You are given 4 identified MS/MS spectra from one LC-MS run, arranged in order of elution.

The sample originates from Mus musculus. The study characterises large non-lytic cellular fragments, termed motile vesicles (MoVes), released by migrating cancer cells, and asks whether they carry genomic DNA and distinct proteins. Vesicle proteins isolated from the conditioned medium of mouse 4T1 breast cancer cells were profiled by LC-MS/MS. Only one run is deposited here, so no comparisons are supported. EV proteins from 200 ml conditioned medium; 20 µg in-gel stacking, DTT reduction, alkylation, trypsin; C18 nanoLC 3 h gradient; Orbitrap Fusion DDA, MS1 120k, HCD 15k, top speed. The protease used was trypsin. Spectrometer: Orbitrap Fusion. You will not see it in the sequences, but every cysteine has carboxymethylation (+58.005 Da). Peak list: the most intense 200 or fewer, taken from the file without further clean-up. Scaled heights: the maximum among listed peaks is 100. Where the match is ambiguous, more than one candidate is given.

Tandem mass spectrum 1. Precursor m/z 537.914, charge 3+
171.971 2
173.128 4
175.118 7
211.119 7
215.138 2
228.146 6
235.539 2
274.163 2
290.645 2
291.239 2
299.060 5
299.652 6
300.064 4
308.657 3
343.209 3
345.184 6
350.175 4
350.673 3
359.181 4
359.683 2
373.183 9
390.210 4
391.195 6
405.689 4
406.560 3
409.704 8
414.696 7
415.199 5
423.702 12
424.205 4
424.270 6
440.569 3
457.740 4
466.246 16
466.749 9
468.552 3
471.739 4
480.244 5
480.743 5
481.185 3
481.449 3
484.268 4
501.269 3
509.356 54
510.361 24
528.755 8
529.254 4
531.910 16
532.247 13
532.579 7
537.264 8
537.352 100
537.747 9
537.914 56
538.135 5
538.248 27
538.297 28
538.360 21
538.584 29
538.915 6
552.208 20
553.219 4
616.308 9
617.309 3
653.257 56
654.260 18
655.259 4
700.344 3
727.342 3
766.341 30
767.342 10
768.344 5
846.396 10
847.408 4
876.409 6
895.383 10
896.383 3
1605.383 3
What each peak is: y1 +R (175.12), y3 +SE (391.20), y4 +C (552.21), y5 +T (653.26), y6 +I (766.34), y7 +E (895.38), b3 +RTD (373.18), b5 +KD (616.31), b5^2 (308.66), b6^2 +T (359.18), b7 +E (846.40), b7^2 (423.70), b8^2 +I (480.24), b5-18^2 (299.65), b6-18^2 (350.18), b7-18^2 (414.70), p-18^3 (531.91), p^3 (537.91), int(IT) (215.14), b6^2 M+1 (359.68), b7-18^2 M+1 (415.20), b7^2 M+1 (424.21), b8^2 M+1 (480.74), p-18^3 M+1 (532.25), p-18^3 M+2 (532.58), p^3 M+1 (538.25), p^3 M+2 (538.58), p^3 M+3 (538.92), b5 M+1 (617.31), y5 M+1 (654.26), y5 M+2 (655.26), y6 M+1 (767.34), y6 M+2 (768.34), y7 M+1 (896.38)
Candidate sequences:
- RTDKDTEITCSER, confident
Modified residues: only the fixed ones
Cleavages seen: 8 of 12
Species: Mus musculus

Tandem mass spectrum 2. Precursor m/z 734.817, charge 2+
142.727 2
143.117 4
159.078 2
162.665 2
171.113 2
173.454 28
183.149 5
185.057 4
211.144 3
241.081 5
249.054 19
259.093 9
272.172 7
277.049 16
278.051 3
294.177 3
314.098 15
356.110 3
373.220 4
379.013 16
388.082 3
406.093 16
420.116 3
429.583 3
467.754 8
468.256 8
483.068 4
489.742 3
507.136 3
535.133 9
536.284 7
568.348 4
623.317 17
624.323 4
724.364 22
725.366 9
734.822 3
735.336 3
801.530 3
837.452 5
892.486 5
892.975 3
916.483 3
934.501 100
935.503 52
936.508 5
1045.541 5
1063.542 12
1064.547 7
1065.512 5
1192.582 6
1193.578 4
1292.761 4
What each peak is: y2 +PR (272.17), y3 +T (373.22), y4 +Y (536.28), y5 +S (623.32), y6 +T (724.36), y7 +L (837.45), y8 +P (934.50), y8^2 (467.75), y9 +E (1063.54), y10 +E (1192.58), b2 +DC (277.05), b3 +E (406.09), b4 +E (535.13), y8-18 (916.48), y9-18 (1045.54), b3-18 (388.08), a2 (249.05), p^2 (734.82), int(PL-28) (183.15), int(PL) (211.14), int(EE-18) (241.08), int(EE) (259.09), b2 M+1 (278.05), y8^2 M+1 (468.26), y5 M+1 (624.32), y6 M+1 (725.37), y8 M+1 (935.50), y8 M+2 (936.51), y9 M+1 (1064.55), y10 M+1 (1193.58)
Candidate sequences:
- DCEEPLTSYTPR, confident
Modified residues: only the fixed ones
Cleavages seen: 9 of 11

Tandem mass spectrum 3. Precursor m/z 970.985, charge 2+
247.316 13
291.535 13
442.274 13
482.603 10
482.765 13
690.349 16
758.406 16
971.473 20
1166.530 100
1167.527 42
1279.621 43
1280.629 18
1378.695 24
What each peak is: y5 (690.35), y9 (1166.53), y10 +I (1279.62), y11 +V (1378.70), b7-17 (758.41), y9 M+1 (1167.53), y10 M+1 (1280.63)
Candidate sequences:
- ITSNFVIPSEYWVEEK, fairly confident
Modified residues: none
Cleavages seen: 4 of 15
Species: Mus musculus

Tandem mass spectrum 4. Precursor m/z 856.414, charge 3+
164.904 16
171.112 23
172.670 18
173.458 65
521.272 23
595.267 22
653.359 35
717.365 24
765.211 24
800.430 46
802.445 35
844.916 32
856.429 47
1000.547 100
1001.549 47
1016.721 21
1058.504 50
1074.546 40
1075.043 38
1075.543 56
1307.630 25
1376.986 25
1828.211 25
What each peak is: y4 (521.27), y7 +PAI (802.45), y9 +PT (1000.55), b8 (653.36), b9 +F (800.43), b11 +PC (1058.50), int(AV) (171.11), y9 M+1 (1001.55)
Candidate sequences:
- VPAGSAAVFPCMASGYPTPAITWSK, fairly confident
Modified residues: only the fixed ones
Cleavages seen: 6 of 24
Species: Mus musculus